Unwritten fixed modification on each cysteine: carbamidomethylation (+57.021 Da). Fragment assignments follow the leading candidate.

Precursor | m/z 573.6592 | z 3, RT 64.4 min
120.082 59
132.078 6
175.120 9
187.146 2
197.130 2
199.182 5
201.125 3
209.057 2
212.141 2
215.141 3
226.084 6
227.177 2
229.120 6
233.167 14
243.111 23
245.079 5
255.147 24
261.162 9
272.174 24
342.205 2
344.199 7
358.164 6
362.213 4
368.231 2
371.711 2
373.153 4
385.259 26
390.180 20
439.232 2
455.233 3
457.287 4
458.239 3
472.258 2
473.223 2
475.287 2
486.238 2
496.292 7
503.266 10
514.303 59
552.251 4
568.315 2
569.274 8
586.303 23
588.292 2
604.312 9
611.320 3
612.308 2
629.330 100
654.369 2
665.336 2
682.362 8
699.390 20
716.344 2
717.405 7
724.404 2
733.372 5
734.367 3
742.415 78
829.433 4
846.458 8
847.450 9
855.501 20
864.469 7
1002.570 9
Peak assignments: 175.120 y1; 272.174 y2; 385.259 y3; 514.303 y4; 629.330 y5; 742.415 y6; 371.711 y6++; 855.501 y7; 1002.570 y8; 243.111 b2; 390.180 b3; 503.266 b4; 604.312 b5; 717.405 b6; 864.469 b7; 255.147 y2-NH3; 368.231 y3-NH3; 496.292 y4-H2O; 611.320 y5-H2O; 612.308 y5-NH3; 724.404 y6-H2O; 226.084 b2-NH3; 373.153 b3-NH3; 486.238 b4-NH3; 586.303 b5-H2O; 699.390 b6-H2O; 846.458 b7-H2O; 847.450 b7-NH3; 187.146 internal LT-CO; 197.130 internal LT-H2O; 199.182 internal IL-CO; 201.125 internal LD-CO; 215.141 internal LT; 227.177 internal IL; 229.120 internal LD; 233.167 internal FL-CO; 245.079 internal DE; 261.162 internal FL; 342.205 internal ILD; 344.199 internal FLT-H2O; 358.164 internal LDE; 362.213 internal FLT; 120.082 imm F
Call: NQFLTIFILDELPR (99%)
Mods: none; Formula: C81H127N19O22; Mass error: +9.0 ppm; Explained intensity: 90%; Backbone bonds with an ion: 12 of 13; From protein: PRAME family member 17 (PRAMEF17, Q5VTA0); Species: Homo sapiens; Observed mass: 1717.956 Da

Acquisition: The sample analysed here came from Homo sapiens. The protease here was trypsin. Fragmentation was carried out by HCD.